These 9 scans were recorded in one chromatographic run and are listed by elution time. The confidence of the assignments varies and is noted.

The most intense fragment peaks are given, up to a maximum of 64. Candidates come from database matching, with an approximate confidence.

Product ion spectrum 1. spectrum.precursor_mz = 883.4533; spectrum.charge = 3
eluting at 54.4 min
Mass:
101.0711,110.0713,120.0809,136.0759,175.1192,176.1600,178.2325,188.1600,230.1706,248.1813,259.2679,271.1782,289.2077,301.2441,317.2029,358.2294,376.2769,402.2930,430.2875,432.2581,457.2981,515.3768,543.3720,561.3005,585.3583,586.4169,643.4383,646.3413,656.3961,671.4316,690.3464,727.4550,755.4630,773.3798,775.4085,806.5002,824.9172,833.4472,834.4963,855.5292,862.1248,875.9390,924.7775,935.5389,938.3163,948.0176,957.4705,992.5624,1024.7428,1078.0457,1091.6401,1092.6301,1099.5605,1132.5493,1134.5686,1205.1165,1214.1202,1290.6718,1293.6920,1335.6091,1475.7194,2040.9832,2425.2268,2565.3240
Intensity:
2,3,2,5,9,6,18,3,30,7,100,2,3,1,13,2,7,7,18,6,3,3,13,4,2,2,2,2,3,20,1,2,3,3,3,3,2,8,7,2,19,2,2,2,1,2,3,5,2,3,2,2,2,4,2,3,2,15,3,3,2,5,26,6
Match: (tmt)-SIIQYTGVSDC(cam)K(tmt)M(ox)EEGSLR with an M+1 precursor (confident, 99%)
What each peak is: 101.0711 [Q immonium], 136.0759 [Y immonium], 175.1192 [y1], 230.1706 [tag ion], 271.1782 [y2-NH3], 289.2077 [a1], 317.2029 [b1], 402.2930 [a2], 430.2875 [b2], 432.2581 [y4], 515.3768 [a3], 543.3720 [b3], 561.3005 [y5], 643.4383 [a4], 671.4316 [b4], 690.3464 [y6], 773.3798 [y7-CH4SO], 806.5002 [a5], 834.4963 [b5], 935.5389 [b6], 992.5624 [b7], 1091.6401 [b8], 1099.5605 [b15-H2O++], 1290.6718 [y9-CH4SO], 1293.6920 [b10], 2040.9832 [y16-CH4SO]

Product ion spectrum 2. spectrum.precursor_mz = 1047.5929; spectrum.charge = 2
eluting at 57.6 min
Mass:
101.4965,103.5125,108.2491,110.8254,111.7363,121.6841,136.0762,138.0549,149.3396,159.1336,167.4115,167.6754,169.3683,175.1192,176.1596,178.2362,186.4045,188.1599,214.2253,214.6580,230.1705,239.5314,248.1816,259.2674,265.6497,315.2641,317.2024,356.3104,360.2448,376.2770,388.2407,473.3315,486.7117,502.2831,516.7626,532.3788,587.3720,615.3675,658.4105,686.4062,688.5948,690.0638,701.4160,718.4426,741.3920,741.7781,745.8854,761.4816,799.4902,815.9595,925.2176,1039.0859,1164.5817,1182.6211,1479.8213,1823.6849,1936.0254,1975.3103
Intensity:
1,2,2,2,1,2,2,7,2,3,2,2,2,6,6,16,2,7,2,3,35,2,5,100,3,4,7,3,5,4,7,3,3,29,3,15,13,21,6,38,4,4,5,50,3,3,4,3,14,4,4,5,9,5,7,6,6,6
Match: (tmt)-SANIALINYADGEK(tmt)R with an M+1 precursor (confident, 99%)
What each peak is: 136.0762 [Y immonium], 175.1192 [y1], 230.1705 [tag ion], 317.2024 [b1], 360.2448 [a2], 388.2407 [b2], 502.2831 [b3], 532.3788 [y2], 587.3720 [a4], 615.3675 [b4], 658.4105 [a5], 686.4062 [b5], 701.4160 [y4-NH3], 718.4426 [y4], 799.4902 [b6], 1164.5817 [y8-NH3]

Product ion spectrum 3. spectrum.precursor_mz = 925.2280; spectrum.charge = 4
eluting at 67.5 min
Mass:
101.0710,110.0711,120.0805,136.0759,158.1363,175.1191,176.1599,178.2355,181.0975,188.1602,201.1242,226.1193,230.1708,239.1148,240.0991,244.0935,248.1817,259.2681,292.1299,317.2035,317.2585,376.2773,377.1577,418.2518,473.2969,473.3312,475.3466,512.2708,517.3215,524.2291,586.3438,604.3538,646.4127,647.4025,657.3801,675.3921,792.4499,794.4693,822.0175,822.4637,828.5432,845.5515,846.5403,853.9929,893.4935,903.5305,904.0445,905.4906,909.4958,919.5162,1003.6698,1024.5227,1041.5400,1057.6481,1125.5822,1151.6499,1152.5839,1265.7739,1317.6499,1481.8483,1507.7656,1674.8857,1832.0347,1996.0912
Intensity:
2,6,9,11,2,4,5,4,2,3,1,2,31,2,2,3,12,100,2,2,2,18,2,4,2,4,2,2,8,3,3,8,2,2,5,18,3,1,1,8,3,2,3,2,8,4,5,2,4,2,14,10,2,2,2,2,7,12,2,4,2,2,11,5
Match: (tmt)-STVSAFSDQYQQETGDQLTDFN(deam)K(tmt)GNVK(tmt) with an M+2 precursor (probable, 90%)
What each peak is: 101.0710 [Q immonium], 120.0805 [F immonium], 136.0759 [Y immonium], 230.1708 [tag ion], 317.2035 [b1], 376.2773 [y1], 418.2518 [b2], 475.3466 [y2], 517.3215 [b3], 586.3438 [b4-H2O], 604.3538 [b4], 646.4127 [y4], 657.3801 [b5-H2O], 675.3921 [b5], 794.4693 [a6], 822.4637 [b6], 909.4958 [b7], 919.5162 [y12++], 1003.6698 [y5], 1024.5227 [b8], 1152.5839 [b9], 1265.7739 [y7], 1481.8483 [y9], 1996.0912 [y14]

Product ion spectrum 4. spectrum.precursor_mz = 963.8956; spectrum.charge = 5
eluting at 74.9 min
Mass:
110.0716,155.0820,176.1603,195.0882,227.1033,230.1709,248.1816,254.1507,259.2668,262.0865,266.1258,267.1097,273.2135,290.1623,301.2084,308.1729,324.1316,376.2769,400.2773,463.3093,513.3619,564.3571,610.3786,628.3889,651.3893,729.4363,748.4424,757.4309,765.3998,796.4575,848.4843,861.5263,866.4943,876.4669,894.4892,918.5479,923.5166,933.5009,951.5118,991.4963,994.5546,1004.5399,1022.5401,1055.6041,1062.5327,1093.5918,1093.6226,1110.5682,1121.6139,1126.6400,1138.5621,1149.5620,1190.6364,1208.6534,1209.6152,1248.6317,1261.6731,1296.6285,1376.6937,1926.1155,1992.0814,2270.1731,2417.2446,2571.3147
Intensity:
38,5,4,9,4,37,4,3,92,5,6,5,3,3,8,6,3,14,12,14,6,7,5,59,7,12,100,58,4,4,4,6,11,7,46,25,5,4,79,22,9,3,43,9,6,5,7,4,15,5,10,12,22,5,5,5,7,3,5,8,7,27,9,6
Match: (tmt)-AVLDEHGAVSAPEK(tmt)EYDFPGVTC(cam)ISVN(deam)DEVAHGIPSTSK(tmt) with an M+1 precursor (possible, 45%) or (tmt)-AVLDEHGAVSAPEK(tmt)EYDFPGVTC(cam)ISVNDEVAHGIPSTSK(tmt) with an M+2 precursor (possible, 40%)
Either deamidation, or the instrument picked a heavier isotope.
What each peak is for the leading candidate: 110.0716 [H immonium], 155.0820 [int. PG], 195.0882 [int. HG], 227.1033 [int. PE], 230.1709 [tag ion], 254.1507 [int. PGV], 262.0865 [int. TC(cam)], 266.1258 [int. HGA], 267.1097 [int. EH], 273.2135 [a1], 301.2084 [b1], 308.1729 [int. VAH], 324.1316 [int. EHG], 376.2769 [y1], 400.2773 [b2], 463.3093 [y2], 513.3619 [b3], 564.3571 [y3], 610.3786 [b4-H2O], 628.3889 [b4], 651.3893 [y4], 729.4363 [a5], 748.4424 [y5], 757.4309 [b5], 765.3998 [int. K(tmt)EYD], 861.5263 [y6], 866.4943 [a6], 876.4669 [int. PEK(tmt)EY], 894.4892 [b6], 918.5479 [y7], 923.5166 [b14-NH3++], 933.5009 [b7-H2O], 951.5118 [b7], 991.4963 [int. PEK(tmt)EYD], 994.5546 [a8], 1004.5399 [b8-H2O], 1022.5401 [b8], 1055.6041 [y8], 1093.6226 [a9], 1121.6139 [b9], 1126.6400 [y9], 1190.6364 [b10-H2O], 1208.6534 [b10], 1261.6731 [b11-H2O], 1992.0814 [b15], 2270.1731 [b17], 2417.2446 [b18], 2571.3147 [b20]

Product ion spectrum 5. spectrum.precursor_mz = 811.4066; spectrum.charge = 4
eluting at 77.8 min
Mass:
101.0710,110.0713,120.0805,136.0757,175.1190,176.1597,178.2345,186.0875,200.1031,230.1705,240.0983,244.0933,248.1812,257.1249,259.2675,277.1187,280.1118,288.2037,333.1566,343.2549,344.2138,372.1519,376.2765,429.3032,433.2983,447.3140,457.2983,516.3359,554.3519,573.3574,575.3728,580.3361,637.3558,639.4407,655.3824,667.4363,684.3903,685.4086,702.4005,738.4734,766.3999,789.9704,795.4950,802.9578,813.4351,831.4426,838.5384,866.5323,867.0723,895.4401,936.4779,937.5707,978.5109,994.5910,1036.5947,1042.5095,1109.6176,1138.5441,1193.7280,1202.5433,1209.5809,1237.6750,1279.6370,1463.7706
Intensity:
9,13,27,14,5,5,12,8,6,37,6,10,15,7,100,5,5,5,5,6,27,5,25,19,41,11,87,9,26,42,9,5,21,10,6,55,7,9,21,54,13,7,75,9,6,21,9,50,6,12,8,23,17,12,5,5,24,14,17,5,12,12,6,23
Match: (tmt)-NIPIAGAAGDQQSALFGQAC(cam)FEEGM(ox)GK(tmt) with an M+1 precursor (probable, 95%)
What each peak is: 101.0710 [Q immonium], 120.0805 [F immonium], 186.0875 [int. GQ], 200.1031 [int. QA], 230.1705 [tag ion], 244.0933 [int. DQ], 257.1249 [int. QQ], 277.1187 [int. FE], 333.1566 [int. FGQ], 344.2138 [b1], 372.1519 [int. DQQ], 376.2765 [y1], 429.3032 [a2], 433.2983 [y2], 457.2983 [b2], 516.3359 [y3-CH4SO], 554.3519 [b3], 573.3574 [y4-CH4SO], 580.3361 [y3], 637.3558 [y4], 639.4407 [a4], 667.4363 [b4], 702.4005 [y5-CH4SO], 738.4734 [b5], 766.3999 [y5], 795.4950 [b6], 831.4426 [y6-CH4SO], 838.5384 [a7], 866.5323 [b7], 895.4401 [y6], 937.5707 [b8], 978.5109 [y7-CH4SO], 994.5910 [b9], 1042.5095 [y7], 1109.6176 [b10], 1138.5441 [y8-CH4SO], 1202.5433 [y8], 1209.5809 [y9-CH4SO], 1237.6750 [b11]

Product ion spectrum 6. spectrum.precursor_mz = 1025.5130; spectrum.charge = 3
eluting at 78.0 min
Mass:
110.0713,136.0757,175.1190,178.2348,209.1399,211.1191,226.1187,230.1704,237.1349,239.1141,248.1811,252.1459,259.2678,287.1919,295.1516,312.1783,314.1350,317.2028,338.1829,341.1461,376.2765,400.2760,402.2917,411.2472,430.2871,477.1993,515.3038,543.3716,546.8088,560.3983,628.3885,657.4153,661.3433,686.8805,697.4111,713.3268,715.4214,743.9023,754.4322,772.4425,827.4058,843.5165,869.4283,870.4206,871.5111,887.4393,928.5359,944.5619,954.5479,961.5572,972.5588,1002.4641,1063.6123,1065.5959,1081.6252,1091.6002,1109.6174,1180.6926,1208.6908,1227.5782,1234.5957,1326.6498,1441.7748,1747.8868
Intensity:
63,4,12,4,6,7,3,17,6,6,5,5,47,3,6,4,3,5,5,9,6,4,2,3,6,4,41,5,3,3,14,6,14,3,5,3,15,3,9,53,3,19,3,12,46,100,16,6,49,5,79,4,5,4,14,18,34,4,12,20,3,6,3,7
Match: (tmt)-GLDISGVTHVYNFDVPQDPESYVHR with an M+1 precursor (confident, 99%)
What each peak is: 110.0713 [H immonium], 136.0757 [Y immonium], 175.1190 [y1], 209.1399 [int. HV-CO], 211.1191 [int. TH-CO], 226.1187 [int. PQ], 230.1704 [tag ion], 237.1349 [int. HV], 239.1141 [int. TH], 287.1919 [b1], 295.1516 [y2-NH3], 312.1783 [y2], 314.1350 [int. PES], 338.1829 [int. VTH], 341.1461 [int. PQD], 400.2760 [b2], 411.2472 [y3], 477.1993 [int. PESY], 515.3038 [b3], 628.3885 [b4], 661.3433 [y5], 697.4111 [b5-H2O], 713.3268 [int. PESYVH], 715.4214 [b5], 754.4322 [b6-H2O], 772.4425 [b6], 843.5165 [a7], 869.4283 [y7-H2O], 870.4206 [y7-NH3], 871.5111 [b7], 887.4393 [y7], 944.5619 [a8], 954.5479 [b8-H2O], 972.5588 [b8], 1002.4641 [y8], 1081.6252 [a9], 1091.6002 [b9-H2O], 1109.6174 [b9], 1180.6926 [a10], 1208.6908 [b10], 1227.5782 [y10], 1326.6498 [y11], 1747.8868 [b14]

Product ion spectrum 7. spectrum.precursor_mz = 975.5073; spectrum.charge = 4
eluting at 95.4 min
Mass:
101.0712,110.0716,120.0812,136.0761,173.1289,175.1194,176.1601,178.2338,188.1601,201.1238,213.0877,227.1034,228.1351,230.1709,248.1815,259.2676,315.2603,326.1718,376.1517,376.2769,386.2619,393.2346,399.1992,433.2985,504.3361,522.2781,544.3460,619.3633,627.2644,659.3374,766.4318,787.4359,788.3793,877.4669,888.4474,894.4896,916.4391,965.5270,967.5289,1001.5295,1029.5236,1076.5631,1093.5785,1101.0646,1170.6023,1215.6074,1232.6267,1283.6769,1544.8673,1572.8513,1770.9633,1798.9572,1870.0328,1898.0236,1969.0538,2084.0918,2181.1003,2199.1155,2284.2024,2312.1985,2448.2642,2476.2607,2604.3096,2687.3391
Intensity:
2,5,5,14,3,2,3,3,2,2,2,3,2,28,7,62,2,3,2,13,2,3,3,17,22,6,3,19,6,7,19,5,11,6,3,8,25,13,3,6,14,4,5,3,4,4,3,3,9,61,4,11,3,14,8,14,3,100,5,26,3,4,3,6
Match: (tmt)-YEHEQIWK(tmt)PEVADDLYETVQAQFDAGK(tmt) with an M+2 precursor (confident, 99%)
What each peak is: 101.0712 [Q immonium], 110.0716 [H immonium], 120.0812 [F immonium], 136.0761 [Y immonium], 173.1289 [int. TV-CO], 201.1238 [int. TV], 227.1034 [int. PE], 228.1351 [int. VQ], 230.1709 [tag ion], 326.1718 [int. PEV], 376.2769 [y1], 393.2346 [b1], 433.2985 [y2], 504.3361 [y3], 522.2781 [b2], 544.3460 [int. WK(tmt)], 619.3633 [y4], 627.2644 [int. PEVADD], 659.3374 [b3], 766.4318 [y5], 788.3793 [b4], 877.4669 [y6-NH3], 888.4474 [a5], 894.4896 [y6], 916.4391 [b5], 965.5270 [y7], 1001.5295 [a6], 1029.5236 [b6], 1076.5631 [y8-NH3], 1093.5785 [y8], 1215.6074 [b7], 1544.8673 [a8], 1572.8513 [b8], 1770.9633 [a10], 1798.9572 [b10], 1870.0328 [a11], 1898.0236 [b11], 1969.0538 [b12], 2084.0918 [b13], 2181.1003 [b14-H2O], 2199.1155 [b14], 2284.2024 [a15], 2312.1985 [b15], 2604.3096 [b17], 2687.3391 [b18-H2O]

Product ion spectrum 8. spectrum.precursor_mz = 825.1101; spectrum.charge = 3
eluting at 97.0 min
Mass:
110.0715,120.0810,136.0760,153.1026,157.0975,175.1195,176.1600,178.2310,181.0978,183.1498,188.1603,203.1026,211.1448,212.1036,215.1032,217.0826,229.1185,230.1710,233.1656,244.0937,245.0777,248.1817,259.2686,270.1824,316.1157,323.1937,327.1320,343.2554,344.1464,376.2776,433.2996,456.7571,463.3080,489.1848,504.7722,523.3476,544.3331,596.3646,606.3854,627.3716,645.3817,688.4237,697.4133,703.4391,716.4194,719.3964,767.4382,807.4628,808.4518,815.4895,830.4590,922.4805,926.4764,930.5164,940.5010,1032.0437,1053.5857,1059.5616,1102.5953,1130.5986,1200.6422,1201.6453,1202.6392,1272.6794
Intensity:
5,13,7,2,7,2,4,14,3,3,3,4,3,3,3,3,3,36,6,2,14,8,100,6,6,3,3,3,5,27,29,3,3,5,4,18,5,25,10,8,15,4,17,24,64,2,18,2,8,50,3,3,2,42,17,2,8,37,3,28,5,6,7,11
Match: (tmt)-ISNTAVDEAAAFIDQTYGK(tmt) with an M+1 precursor (confident, 99%)
What each peak is: 120.0810 [F immonium], 136.0760 [Y immonium], 215.1032 [int. VD], 217.0826 [int. DE-CO], 229.1185 [int. ID], 230.1710 [tag ion], 244.0937 [int. DQ], 245.0777 [int. DE], 316.1157 [int. DEA], 343.2554 [b1], 344.1464 [int. VDE], 376.2776 [y1], 433.2996 [y2], 544.3331 [b3], 596.3646 [y3], 627.3716 [b4-H2O], 645.3817 [b4], 688.4237 [a5], 697.4133 [y4], 716.4194 [b5], 807.4628 [y5-H2O], 808.4518 [y5-NH3], 815.4895 [b6], 930.5164 [b7], 940.5010 [y6], 1053.5857 [y7], 1059.5616 [b8], 1102.5953 [a9], 1130.5986 [b9], 1201.6453 [b10], 1202.6392 [b10 M+1], 1272.6794 [b11]

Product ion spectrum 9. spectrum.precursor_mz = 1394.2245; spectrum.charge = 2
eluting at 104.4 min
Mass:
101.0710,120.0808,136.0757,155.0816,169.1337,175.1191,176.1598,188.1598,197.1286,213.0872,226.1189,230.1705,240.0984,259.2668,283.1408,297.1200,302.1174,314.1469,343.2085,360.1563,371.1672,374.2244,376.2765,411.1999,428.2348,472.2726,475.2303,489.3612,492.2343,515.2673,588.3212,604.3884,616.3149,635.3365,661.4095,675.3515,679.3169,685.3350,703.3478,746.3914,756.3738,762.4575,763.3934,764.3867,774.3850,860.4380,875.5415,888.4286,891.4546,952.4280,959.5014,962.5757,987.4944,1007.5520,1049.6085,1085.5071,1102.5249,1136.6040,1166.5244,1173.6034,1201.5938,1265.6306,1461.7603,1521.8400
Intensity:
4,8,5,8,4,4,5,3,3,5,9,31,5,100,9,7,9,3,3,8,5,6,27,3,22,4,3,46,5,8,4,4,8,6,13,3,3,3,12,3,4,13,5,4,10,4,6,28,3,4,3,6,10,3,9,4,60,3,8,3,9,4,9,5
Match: (tmt)-M(ox)DSTSANVDVPDFLSSLTGDIK(tmt) with an M+1 precursor (probable, 90%)
What each peak is: 120.0808 [F immonium], 230.1705 [tag ion], 360.1563 [int. PDF], 376.2765 [y1], 428.2348 [b2-CH4SO], 489.3612 [y2], 492.2343 [b2], 515.2673 [b3-CH4SO], 604.3884 [y3], 616.3149 [b4-CH4SO], 661.4095 [y4], 703.3478 [b5-CH4SO], 762.4575 [y5], 774.3850 [b6-CH4SO], 875.5415 [y6], 888.4286 [b7-CH4SO], 952.4280 [b7], 962.5757 [y7], 987.4944 [b8-CH4SO], 1049.6085 [y8], 1102.5249 [b9-CH4SO], 1166.5244 [b9], 1201.5938 [b10-CH4SO], 1521.8400 [y12]

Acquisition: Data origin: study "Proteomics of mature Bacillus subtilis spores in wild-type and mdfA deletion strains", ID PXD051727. The sample was obtained from Bacillus subtilis PY79. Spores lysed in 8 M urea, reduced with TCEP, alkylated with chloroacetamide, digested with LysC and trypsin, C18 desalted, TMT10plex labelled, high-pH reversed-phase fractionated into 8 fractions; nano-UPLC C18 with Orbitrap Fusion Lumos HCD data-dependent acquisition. Experimental condition: strain: PY79; material: mature spores; extract: high pH reversed-phase peptide fraction; fraction: 4. Proteolysis was carried out with trypsin.